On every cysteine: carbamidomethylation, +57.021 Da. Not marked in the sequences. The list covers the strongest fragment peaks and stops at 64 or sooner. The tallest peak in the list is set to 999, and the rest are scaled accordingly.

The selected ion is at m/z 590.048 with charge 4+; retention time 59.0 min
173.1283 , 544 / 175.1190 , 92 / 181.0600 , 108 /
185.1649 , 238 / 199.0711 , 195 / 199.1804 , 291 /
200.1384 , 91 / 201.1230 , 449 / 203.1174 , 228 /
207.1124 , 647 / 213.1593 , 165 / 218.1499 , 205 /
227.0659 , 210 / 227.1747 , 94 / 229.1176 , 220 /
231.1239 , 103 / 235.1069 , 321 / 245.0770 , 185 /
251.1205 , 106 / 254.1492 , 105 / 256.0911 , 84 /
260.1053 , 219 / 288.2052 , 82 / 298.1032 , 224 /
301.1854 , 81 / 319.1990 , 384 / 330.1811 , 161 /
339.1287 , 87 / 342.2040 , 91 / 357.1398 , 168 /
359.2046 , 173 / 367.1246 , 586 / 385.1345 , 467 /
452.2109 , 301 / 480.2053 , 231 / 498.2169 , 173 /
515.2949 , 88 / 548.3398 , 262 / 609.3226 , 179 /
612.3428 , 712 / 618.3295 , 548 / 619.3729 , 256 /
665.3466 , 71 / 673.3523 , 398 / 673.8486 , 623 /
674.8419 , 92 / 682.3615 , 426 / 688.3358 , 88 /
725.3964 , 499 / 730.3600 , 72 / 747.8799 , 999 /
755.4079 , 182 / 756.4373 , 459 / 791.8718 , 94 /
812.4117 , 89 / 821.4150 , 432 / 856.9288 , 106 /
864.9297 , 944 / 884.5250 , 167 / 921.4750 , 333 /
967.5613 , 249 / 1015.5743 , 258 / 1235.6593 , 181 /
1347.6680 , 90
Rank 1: EDASLLSFMQGYMKHATKTAK (confident, 99%)
Molecular formula: C103H165N27O32S2 | Source protein: Apolipoprotein C-III (APOC3, P02656) | Position in protein: 24-44 | Taxon: Homo sapiens | Measured neutral mass: 2356.163 Da
Annotation:
ion	m/z
internal LL-CO	199.1804
y2-H2O	200.1384
y2-NH3	201.1230
internal SF-CO	207.1124
y2	218.1499
b2-H2O	227.0659
internal LL	227.1747
internal SF	235.1069
b2	245.0770
internal MQ	260.1053
b3-H2O	298.1032
y3-H2O	301.1854
y3	319.1990
b4-H2O	385.1345
b5-H2O	498.2169
y5	548.3398
y11-H2O²⁺	609.3226
y11²⁺	618.3295
y6	619.3729
y12-H2O²⁺	673.3523
y12-NH3²⁺	673.8486
y12²⁺	682.3615
y13²⁺	747.8799
y7	756.4373
y14-H2O²⁺	812.4117
y14²⁺	821.4150
y15²⁺	864.9297
y8	884.5250
y16²⁺	921.4750
y9	1015.5743
y11	1235.6593

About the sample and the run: Sample organism: Homo sapiens. The sample: material: urine; method: MStern blot, Q Exactive, 75 min gradient, DDA. The spectra were recorded with HCD fragmentation.